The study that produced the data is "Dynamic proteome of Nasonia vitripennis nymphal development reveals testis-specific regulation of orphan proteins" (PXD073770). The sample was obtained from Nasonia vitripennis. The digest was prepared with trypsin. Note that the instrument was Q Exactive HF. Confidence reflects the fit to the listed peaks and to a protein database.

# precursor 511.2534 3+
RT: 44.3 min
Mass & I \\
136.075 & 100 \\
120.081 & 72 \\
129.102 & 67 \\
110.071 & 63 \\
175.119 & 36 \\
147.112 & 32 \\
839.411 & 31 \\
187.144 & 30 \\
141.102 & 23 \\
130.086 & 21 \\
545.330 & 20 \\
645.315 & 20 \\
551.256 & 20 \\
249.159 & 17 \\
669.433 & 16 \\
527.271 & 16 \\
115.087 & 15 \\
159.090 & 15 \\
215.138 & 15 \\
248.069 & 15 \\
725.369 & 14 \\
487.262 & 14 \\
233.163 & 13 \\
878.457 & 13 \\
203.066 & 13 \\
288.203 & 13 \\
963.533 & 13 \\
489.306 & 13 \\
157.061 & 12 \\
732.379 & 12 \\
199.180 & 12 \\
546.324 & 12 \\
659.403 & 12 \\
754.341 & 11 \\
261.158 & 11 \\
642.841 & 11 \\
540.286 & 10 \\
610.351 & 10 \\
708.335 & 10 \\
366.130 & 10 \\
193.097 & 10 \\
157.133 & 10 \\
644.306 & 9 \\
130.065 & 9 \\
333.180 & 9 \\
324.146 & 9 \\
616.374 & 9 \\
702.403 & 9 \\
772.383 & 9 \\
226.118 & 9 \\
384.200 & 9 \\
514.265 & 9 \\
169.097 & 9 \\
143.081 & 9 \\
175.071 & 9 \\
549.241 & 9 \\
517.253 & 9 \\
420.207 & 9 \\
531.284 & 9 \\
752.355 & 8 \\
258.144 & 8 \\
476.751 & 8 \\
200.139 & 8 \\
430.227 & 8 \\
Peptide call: SDYLTINGQHLDR
Conf.: very strong, 99%
Precursor error: -2.8 ppm
Backbone bonds with an ion: 8 of 12
Organism: Nasonia vitripennis
Residues whose order the peaks leave open: S1-D2, G8-Q9, H10-D12
Ions assigned: imm Y = 136.075, imm H = 110.071, y1 = 175.119, y7 = 839.411, y9^2 = 527.271, y6 = 725.369, b2 = 203.066, y4 = 540.286, y6-NH3 = 708.335, b3 = 366.130, a2 = 175.071, y7^2 = 420.207, y8^2 = 476.751